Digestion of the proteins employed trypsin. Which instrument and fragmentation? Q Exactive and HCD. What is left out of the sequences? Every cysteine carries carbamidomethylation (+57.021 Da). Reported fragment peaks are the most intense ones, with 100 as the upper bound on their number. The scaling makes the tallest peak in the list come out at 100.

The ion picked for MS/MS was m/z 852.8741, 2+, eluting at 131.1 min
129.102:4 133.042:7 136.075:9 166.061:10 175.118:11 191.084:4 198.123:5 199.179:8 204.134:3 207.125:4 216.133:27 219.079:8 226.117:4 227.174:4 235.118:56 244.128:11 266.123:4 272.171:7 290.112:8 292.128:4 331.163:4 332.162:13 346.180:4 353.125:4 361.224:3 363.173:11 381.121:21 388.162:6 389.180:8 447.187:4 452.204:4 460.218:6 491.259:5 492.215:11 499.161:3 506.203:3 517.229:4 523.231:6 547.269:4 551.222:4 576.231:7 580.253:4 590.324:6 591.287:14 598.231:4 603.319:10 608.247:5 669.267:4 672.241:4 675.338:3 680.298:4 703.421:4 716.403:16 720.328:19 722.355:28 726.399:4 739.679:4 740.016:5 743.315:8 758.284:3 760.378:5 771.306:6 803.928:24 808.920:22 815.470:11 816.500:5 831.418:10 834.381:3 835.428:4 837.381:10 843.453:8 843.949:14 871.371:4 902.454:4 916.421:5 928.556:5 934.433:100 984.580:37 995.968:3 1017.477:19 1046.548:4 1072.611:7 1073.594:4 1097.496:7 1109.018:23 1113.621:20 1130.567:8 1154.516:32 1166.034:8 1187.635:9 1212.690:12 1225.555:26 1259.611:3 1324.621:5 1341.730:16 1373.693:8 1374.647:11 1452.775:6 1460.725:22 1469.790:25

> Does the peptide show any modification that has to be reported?
Yes. To be listed: deamidation on N9.

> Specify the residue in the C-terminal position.
It is arginine (R).

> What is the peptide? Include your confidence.
YGCVAGYPN[+0.9840]GTFAGNR
Estimated probability: 99%
Competing matches: none

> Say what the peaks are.
133.04 -> Imm-C(cam), 136.08 -> Imm-Y, 175.12 -> y1, 292.13 -> internal AGY, 346.18 -> y3, 353.13 -> a3, 381.12 -> b3, 388.16 -> internal GCVA, 389.18 -> internal AGYP, 523.23 -> a5, 551.22 -> b5, 580.25 -> a6, 608.25 -> b6, 722.36 -> y7, 743.32 -> a7, 771.31 -> b7, 837.38 -> y8, 916.42 -> y9-H2O, 934.43 -> y9, 1097.50 -> y10, 1154.52 -> y11, 1225.56 -> y12, 1324.62 -> y13